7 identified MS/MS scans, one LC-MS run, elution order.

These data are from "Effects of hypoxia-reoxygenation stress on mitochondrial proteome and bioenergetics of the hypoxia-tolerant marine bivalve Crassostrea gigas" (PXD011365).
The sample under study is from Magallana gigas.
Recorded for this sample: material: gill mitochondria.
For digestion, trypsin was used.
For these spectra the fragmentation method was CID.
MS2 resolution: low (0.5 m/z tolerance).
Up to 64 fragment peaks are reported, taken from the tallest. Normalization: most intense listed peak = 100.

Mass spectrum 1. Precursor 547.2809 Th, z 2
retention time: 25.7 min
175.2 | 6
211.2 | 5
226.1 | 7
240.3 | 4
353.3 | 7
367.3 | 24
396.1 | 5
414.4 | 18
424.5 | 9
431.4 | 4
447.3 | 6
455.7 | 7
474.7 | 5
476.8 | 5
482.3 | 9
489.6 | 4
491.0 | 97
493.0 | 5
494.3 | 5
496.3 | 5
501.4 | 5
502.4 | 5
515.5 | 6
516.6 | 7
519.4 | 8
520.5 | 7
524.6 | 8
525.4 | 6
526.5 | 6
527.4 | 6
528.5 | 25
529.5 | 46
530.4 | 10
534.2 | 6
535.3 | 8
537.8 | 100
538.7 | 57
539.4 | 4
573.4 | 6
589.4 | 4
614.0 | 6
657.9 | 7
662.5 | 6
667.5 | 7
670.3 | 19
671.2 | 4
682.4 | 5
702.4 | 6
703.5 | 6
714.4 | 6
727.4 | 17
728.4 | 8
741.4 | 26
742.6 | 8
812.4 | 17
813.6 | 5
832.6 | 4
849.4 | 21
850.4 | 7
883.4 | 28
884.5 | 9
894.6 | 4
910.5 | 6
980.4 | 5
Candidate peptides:
- LPAAASTDYGK	0.99
Explained intensity: 49%; Backbone bonds with an ion: 7 of 10; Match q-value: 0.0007; Order not fixed by the main ion series: S6-T7, Y9-K11
Identified fragments: 211.2 (b2), 353.3 (b4), 367.3 (y3), 424.5 (b5), 482.3 (y4), 491.0 (y10++), 537.8 (precursor-H2O++), 670.3 (y6), 671.2 (y6 isotope), 727.4 (b8), 728.4 (b8 isotope), 741.4 (y7), 742.6 (y7 isotope), 812.4 (y8), 883.4 (y9), 884.5 (y9 isotope), 980.4 (y10)

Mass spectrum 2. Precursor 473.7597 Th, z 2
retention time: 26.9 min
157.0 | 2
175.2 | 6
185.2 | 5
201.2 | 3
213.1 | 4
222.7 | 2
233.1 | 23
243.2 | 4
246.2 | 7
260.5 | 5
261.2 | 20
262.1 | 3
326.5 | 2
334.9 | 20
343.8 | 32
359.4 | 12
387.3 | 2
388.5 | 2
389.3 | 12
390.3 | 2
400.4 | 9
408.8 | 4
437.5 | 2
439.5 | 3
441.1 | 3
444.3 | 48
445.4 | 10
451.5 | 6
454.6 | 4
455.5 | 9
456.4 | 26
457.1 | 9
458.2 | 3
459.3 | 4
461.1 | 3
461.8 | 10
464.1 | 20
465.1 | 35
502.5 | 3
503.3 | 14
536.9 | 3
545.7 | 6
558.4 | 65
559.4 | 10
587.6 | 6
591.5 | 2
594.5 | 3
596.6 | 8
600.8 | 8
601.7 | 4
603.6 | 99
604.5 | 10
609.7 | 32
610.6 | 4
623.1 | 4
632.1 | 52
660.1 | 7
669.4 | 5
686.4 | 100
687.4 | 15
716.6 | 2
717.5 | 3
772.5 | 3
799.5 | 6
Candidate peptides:
- FLQNPTAR	0.99
Explained intensity: 53%; Backbone bonds with an ion: 6 of 7; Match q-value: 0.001; Order not fixed by the main ion series: P5-T6
Identified fragments: 175.2 (y1), 222.7 (y4++), 233.1 (a2), 243.2 (b2-H2O), 246.2 (y2), 261.2 (b2), 334.9 (y6-H2O++), 343.8 (y6++), 389.3 (b3), 390.3 (b3 isotope), 400.4 (y7++), 444.3 (y4), 445.4 (y4 isotope), 465.1 (precursor-H2O++), 503.3 (b4), 558.4 (y5), 559.4 (y5 isotope), 669.4 (y6-NH3), 686.4 (y6), 687.4 (y6 isotope), 772.5 (b7), 799.5 (y7)

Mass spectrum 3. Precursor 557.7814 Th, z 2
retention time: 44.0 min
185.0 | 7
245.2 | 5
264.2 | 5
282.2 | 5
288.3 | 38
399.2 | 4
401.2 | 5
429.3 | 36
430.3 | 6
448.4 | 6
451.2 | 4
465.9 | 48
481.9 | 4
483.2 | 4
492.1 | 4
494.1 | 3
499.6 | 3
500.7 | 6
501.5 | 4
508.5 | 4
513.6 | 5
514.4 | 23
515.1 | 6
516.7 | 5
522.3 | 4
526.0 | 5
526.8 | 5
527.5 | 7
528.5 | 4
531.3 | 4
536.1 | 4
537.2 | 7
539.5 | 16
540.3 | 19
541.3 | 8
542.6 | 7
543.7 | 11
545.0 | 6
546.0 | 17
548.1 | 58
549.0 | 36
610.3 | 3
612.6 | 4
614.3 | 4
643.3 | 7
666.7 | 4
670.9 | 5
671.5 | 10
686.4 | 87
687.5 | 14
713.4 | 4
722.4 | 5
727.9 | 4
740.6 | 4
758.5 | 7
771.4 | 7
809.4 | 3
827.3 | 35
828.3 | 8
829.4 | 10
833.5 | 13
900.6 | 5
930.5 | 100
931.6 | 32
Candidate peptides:
- SPPFPGEDLR	0.99
Explained intensity: 55%; Backbone bonds with an ion: 4 of 9; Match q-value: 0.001; Order not fixed by the main ion series: S1-P2, P5-D8, L9-R10
Identified fragments: 264.2 (b3-H2O), 282.2 (b3), 288.3 (y2), 401.2 (a4), 429.3 (b4), 430.3 (b4 isotope), 465.9 (y8++), 514.4 (y9++ or y4-H2O), 686.4 (y6), 687.5 (y6 isotope), 809.4 (b8-H2O), 827.3 (b8), 828.3 (b8 isotope), 833.5 (y7), 930.5 (y8), 931.6 (y8 isotope)

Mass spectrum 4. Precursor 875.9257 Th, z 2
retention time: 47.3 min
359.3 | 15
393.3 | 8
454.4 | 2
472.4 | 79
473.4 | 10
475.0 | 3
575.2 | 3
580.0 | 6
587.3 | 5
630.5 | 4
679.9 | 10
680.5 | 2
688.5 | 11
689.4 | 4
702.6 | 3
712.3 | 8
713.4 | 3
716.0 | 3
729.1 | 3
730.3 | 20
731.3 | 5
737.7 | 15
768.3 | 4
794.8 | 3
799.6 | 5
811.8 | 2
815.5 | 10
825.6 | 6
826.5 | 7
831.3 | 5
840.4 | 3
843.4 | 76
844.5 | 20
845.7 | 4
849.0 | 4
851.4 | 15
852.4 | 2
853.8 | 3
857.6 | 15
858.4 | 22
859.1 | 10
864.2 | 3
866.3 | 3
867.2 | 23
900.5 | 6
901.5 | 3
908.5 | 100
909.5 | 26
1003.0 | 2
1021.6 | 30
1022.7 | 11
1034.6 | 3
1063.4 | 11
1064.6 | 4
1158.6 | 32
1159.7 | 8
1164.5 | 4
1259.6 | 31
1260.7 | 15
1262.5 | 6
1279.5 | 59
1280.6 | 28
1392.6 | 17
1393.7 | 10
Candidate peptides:
- YNDVTHIGYTDLPSR	0.99
Explained intensity: 85%; Backbone bonds with an ion: 11 of 14; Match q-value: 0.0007; Order not fixed by the main ion series: Y1-N2, P13-R15
Identified fragments: 359.3 (y3), 393.3 (b3), 472.4 (y4), 473.4 (y4 isotope), 575.2 (b5-H2O), 580.0 (y10++), 587.3 (y5), 630.5 (y11++), 679.9 (y12++), 688.5 (y6 or b12-NH3++), 712.3 (b6-H2O), 730.3 (b6), 731.3 (b6 isotope), 737.7 (y13++), 826.5 (b7-NH3), 843.4 (b7), 844.5 (b7 isotope), 851.4 (y7), 852.4 (y7 isotope), 867.2 (precursor-H2O++), 900.5 (b8), 901.5 (b8 isotope), 908.5 (y8), 909.5 (y8 isotope), 1021.6 (y9), 1022.7 (y9 isotope), 1063.4 (b9), 1064.6 (b9 isotope), 1158.6 (y10), 1159.7 (y10 isotope), 1164.5 (b10), 1259.6 (y11), 1260.7 (y11 isotope), 1262.5 (b11-NH3), 1279.5 (b11), 1280.6 (b11 isotope), 1392.6 (b12), 1393.7 (b12 isotope)

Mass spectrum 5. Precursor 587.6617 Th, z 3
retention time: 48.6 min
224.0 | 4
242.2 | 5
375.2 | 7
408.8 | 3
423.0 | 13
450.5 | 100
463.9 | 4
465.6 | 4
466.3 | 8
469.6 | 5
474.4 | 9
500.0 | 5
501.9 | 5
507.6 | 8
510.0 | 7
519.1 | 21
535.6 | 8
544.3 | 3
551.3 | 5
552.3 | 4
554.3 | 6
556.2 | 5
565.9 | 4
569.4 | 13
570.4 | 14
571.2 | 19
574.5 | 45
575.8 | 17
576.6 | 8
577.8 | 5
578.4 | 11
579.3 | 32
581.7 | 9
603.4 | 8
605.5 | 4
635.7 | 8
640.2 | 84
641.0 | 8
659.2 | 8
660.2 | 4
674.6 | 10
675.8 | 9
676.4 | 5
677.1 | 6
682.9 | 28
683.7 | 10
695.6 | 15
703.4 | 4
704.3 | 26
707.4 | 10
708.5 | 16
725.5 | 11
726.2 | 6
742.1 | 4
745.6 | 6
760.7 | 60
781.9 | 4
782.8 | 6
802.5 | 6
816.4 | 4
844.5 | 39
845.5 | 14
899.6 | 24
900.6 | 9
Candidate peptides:
- QLLQIEHPGAAEVISR	0.99
Explained intensity: 60%; Backbone bonds with an ion: 11 of 15; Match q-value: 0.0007; Order not fixed by the main ion series: Q1-L2, I5-E6, I14-R16
Identified fragments: 242.2 (b2), 375.2 (y3), 450.5 (y9++), 474.4 (y4), 519.1 (y10++), 544.3 (b10++), 574.5 (y11-H2O++), 578.4 (b5-H2O), 603.4 (y5), 640.2 (y12++), 674.6 (y6), 704.3 (y13++), 707.4 (b6-H2O), 708.5 (b6-NH3), 725.5 (b6), 745.6 (y7), 760.7 (y14++), 802.5 (y8), 844.5 (b7-H2O), 845.5 (b7-H2O isotope), 899.6 (y9), 900.6 (y9 isotope)

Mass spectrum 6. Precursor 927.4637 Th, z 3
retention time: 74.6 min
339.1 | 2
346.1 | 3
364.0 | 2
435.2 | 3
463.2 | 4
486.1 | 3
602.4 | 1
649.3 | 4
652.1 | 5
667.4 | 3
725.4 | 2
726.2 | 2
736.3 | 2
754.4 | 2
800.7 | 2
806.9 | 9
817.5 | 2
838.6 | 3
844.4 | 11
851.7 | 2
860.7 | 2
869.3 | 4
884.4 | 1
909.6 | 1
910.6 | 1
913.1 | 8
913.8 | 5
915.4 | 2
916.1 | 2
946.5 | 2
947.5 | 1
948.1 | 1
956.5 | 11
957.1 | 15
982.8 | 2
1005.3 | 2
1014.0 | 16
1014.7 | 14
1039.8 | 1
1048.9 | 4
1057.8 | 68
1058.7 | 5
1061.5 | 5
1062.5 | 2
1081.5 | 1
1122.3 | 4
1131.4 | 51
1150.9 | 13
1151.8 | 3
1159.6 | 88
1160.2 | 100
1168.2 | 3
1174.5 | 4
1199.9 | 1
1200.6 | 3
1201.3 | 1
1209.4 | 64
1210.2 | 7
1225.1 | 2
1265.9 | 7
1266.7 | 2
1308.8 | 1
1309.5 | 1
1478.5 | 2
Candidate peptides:
- YSIVGFSDSPDYFKIDENTGVISVK	0.99
Explained intensity: 64%; Backbone bonds with an ion: 15 of 24; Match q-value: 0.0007; Order not fixed by the main ion series: Y1-S2, P10-D11, E17-V21, I22-K25
Identified fragments: 346.1 (b3-H2O), 463.2 (b4), 649.3 (b6-H2O), 652.1 (y12++), 667.4 (b6), 725.4 (y13++), 806.9 (y14++), 844.4 (y23+++), 869.3 (b8), 913.1 (y16++), 946.5 (y9), 947.5 (y9 isotope), 956.5 (y17++ or b9), 1014.0 (y18++), 1057.8 (y19++), 1061.5 (y10), 1062.5 (y10 isotope), 1131.4 (y20++), 1150.9 (y21-NH3++ or y21-H2O++), 1159.6 (y21++), 1168.2 (b21++), 1174.5 (y11), 1209.4 (y22++)

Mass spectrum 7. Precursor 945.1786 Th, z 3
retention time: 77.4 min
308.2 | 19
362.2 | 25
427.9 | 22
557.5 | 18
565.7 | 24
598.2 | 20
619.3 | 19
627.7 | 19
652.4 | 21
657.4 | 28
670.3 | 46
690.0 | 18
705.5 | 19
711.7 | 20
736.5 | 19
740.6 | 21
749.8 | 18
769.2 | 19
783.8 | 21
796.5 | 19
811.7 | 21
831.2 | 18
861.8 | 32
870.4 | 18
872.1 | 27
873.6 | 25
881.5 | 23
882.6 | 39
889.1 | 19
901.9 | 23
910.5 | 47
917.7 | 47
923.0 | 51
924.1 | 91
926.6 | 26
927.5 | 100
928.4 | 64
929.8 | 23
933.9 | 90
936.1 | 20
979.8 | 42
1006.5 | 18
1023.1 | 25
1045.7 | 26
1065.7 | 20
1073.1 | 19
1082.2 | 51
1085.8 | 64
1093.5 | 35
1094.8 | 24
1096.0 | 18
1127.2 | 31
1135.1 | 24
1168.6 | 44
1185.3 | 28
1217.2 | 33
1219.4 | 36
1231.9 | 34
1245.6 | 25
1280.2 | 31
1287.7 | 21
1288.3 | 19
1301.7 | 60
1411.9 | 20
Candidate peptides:
- ALASGDVVLLENIEESVDPVLDPLIGR	0.90
Explained intensity: 15%; Backbone bonds with an ion: 6 of 26; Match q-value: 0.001; Order not fixed by the main ion series: A1-E14, E15-V17, V20-L21, D22-I25, G26-R27
Identified fragments: 652.4 (y6-H2O), 670.3 (y6), 705.5 (y13++), 870.4 (b17++), 882.6 (y8), 979.8 (y9), 1094.8 (y10), 1096.0 (y10 isotope), 1301.7 (b25++)